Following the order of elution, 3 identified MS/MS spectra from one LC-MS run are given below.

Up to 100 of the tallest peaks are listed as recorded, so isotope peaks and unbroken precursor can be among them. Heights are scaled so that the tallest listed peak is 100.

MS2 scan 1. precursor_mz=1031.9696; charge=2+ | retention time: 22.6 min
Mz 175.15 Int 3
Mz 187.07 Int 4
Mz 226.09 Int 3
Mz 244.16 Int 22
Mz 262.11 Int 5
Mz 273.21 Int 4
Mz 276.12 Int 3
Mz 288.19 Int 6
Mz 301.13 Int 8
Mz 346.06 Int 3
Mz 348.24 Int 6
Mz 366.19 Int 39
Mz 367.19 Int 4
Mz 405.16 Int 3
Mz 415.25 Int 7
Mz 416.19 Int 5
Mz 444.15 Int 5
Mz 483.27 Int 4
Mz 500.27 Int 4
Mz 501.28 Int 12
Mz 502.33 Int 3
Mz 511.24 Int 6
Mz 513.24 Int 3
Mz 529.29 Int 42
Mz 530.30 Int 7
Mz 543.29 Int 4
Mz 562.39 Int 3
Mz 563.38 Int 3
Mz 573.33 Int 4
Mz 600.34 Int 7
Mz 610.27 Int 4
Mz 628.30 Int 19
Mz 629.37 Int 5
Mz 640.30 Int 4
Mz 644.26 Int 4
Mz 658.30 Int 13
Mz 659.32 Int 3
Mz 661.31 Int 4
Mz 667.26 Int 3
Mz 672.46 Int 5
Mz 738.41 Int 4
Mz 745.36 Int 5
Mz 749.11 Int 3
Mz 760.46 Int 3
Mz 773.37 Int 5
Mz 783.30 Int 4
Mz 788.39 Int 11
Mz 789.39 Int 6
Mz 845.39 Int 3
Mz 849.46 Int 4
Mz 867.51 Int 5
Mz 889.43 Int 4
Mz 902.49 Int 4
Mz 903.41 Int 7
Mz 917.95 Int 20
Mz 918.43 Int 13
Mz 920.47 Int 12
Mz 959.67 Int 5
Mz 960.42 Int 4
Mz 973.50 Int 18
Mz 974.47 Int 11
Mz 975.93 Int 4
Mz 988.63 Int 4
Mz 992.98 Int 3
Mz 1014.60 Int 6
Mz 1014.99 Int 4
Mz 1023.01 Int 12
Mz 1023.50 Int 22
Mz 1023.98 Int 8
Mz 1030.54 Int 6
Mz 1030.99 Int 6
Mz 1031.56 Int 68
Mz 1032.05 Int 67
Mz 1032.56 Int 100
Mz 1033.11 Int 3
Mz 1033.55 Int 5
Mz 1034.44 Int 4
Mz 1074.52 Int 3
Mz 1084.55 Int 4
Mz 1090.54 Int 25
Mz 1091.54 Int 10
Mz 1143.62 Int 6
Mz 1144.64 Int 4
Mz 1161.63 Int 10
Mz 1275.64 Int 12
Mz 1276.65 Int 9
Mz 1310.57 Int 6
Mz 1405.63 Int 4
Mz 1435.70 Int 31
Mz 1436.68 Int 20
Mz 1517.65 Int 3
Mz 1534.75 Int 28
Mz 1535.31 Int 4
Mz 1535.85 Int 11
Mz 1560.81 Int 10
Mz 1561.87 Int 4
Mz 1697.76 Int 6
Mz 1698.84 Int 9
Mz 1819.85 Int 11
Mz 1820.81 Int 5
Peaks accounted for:
m/z 226.09: y2-H2O
m/z 244.16: y2
m/z 348.24: b3-H2O
m/z 366.19: b3
m/z 367.19: b3+i
m/z 415.25: y4
m/z 501.28: a4
m/z 511.24: b4-H2O
m/z 529.29: y5 or b4
m/z 600.34: a5
m/z 610.27: b5-H2O
m/z 628.30: b5
m/z 629.37: b5+i
m/z 658.30: y6
m/z 659.32: y6+i
m/z 760.46: a6
m/z 773.37: y7
m/z 788.39: b6
m/z 789.39: b6+i
m/z 849.46: y15(2+)
m/z 903.41: y8-NH3
m/z 917.95: y16(2+)
m/z 920.47: y8
m/z 973.50: b8
m/z 974.47: b8+i
m/z 1023.01: parent-H2O(2+)
m/z 1090.54: y10
m/z 1091.54: y10+i
m/z 1143.62: b10
m/z 1161.63: y11
m/z 1275.64: y12
m/z 1276.65: y12+i
m/z 1405.63: b12
m/z 1435.70: y13
m/z 1436.68: y13+i
m/z 1517.65: b13-NH3
m/z 1534.75: y14
m/z 1697.76: y15
m/z 1819.85: b16
m/z 1820.81: b16+i
Peptide: LDHYVC[Carbamidomethyl]NAGLFDENGNPK (99%)
Monoisotopic mass: 2061.9214 Da
Error: +1.6 ppm
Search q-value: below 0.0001
Protein's organism: Nitrosopumilus maritimus

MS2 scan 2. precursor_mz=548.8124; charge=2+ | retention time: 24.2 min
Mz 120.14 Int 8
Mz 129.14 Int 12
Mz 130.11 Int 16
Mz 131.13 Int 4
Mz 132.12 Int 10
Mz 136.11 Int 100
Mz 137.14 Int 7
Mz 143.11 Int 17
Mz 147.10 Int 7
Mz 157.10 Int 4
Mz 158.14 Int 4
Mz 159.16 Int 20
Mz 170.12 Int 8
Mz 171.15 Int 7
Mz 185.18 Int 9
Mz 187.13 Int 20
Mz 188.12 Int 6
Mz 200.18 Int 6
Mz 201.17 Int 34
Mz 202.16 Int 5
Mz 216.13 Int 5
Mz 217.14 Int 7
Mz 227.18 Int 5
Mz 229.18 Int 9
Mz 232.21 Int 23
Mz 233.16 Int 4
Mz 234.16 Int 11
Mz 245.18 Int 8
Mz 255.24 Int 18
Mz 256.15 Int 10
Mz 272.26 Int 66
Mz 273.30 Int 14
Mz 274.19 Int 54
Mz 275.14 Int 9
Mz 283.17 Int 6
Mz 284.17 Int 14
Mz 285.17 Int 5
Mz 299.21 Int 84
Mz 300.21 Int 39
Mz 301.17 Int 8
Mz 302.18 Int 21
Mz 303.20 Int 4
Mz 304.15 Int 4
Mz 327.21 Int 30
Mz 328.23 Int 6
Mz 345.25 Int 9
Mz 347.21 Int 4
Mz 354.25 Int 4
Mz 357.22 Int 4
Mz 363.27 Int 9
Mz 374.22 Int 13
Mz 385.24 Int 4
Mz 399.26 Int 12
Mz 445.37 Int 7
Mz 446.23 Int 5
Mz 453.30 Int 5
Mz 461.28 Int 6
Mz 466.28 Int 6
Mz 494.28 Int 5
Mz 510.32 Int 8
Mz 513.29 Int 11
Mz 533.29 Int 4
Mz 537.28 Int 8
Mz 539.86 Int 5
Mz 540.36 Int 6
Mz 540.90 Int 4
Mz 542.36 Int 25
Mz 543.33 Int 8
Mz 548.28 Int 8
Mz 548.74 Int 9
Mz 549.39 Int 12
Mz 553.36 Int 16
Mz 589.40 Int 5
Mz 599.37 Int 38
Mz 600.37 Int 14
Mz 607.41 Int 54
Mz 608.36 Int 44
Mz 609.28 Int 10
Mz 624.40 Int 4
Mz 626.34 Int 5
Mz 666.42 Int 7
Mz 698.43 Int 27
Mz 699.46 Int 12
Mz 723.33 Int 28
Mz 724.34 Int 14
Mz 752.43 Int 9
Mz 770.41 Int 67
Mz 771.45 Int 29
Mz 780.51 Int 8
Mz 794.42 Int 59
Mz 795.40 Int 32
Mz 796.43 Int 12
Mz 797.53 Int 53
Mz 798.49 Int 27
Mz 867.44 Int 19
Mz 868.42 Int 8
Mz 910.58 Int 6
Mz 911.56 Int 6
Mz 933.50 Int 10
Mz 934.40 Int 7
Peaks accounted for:
m/z 129.14: y1-H2O
m/z 130.11: y1-NH3
m/z 147.10: y1
m/z 216.13: y2-H2O
m/z 217.14: y2-NH3
m/z 234.16: y2
m/z 272.26: a2
m/z 399.26: b3
m/z 445.37: y4
m/z 537.28: b5-H2O
m/z 539.86: parent-H2O(2+)
m/z 542.36: y5
m/z 543.33: y5+i
m/z 599.37: y6
m/z 600.37: y6+i
m/z 624.40: a6
m/z 698.43: y7
m/z 699.46: y7+i
m/z 780.51: y8-NH3
m/z 797.53: y8
m/z 798.49: y8+i
m/z 910.58: y9
m/z 933.50: b9-NH3
m/z 934.40: b9-NH3+i
Peptide: WIVVGPPNSK (99%)
Monoisotopic mass: 1095.6077 Da
Error: +2.3 ppm
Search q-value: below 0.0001
Protein's organism: Nitrosopumilus maritimus

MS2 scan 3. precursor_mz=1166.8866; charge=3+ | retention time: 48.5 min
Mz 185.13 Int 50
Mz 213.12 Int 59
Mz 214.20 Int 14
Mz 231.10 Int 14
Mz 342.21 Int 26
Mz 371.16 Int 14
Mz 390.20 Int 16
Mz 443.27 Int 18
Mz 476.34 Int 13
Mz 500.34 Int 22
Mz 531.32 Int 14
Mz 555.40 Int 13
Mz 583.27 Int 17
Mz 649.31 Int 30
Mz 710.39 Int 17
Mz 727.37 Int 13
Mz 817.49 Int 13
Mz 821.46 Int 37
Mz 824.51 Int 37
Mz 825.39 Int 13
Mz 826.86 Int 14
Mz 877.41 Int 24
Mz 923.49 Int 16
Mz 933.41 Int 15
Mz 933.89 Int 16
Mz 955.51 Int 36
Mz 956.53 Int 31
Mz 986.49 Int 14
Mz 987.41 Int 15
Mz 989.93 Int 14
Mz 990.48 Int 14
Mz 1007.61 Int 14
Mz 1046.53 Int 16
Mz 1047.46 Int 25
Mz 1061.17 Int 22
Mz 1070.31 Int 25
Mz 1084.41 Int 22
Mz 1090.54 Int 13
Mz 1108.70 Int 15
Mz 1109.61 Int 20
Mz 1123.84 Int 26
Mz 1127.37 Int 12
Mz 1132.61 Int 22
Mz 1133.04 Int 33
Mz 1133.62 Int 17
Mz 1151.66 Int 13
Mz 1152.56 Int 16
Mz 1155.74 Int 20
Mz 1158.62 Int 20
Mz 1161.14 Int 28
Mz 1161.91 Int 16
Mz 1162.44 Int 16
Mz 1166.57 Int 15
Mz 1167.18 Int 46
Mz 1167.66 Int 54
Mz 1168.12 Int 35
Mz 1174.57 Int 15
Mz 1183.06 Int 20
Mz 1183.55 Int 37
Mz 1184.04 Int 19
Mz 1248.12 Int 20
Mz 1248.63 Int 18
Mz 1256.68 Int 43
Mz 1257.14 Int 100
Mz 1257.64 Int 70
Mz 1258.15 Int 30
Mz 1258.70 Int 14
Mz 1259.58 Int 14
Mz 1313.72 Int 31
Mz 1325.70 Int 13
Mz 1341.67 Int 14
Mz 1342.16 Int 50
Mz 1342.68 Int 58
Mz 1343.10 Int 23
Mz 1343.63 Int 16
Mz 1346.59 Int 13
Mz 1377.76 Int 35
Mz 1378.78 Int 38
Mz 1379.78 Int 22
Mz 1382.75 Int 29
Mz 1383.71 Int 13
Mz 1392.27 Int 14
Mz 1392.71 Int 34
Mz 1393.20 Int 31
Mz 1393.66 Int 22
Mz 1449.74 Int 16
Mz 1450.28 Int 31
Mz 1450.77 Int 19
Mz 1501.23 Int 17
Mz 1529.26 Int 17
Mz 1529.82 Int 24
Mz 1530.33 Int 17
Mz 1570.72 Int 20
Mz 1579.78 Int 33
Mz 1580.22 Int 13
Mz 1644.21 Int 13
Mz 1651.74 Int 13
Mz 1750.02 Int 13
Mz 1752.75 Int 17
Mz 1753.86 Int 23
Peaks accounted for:
m/z 185.13: a2
m/z 213.12: b2
m/z 342.21: b3
m/z 390.20: y4
m/z 443.27: b4
m/z 500.34: b5
m/z 583.27: b6-H2O
m/z 649.31: y7
m/z 821.46: y9
m/z 933.89: y19(2+)
m/z 987.41: b10
m/z 989.93: y20(2+)
m/z 1007.61: y11
m/z 1132.61: y23(2+)
m/z 1161.14: parent-H2O(3+)
m/z 1183.06: y24(2+)
m/z 1256.68: y25(2+)
m/z 1259.58: y13
m/z 1341.67: y27(2+)
m/z 1346.59: y14
m/z 1392.27: y28(2+)
m/z 1449.74: y29(2+)
m/z 1644.21: y33(2+)
m/z 1651.74: y17
m/z 1752.75: y18
m/z 1753.86: y18+i
Peptide: LVETGTDTGIFTGEVILTGFTSHDADGDGTTGDAK (99%)
Monoisotopic mass: 3497.6322 Da
Error: +1.7 ppm
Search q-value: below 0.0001
Protein's organism: Nitrosopumilus maritimus

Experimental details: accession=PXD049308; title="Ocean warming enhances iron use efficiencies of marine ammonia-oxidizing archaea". Taxonomy: Nitrosopumilus maritimus SCM1. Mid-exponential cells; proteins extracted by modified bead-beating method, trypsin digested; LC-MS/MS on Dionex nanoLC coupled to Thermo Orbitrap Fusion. Sample conditions: strain: SCM1; material: whole cells; medium: trace metal clean medium with 1 mM ammonia. Digestion was done with trypsin. The measurements were made on Orbitrap Fusion. Fragments were measured at unit resolution, so match them within 0.5 m/z.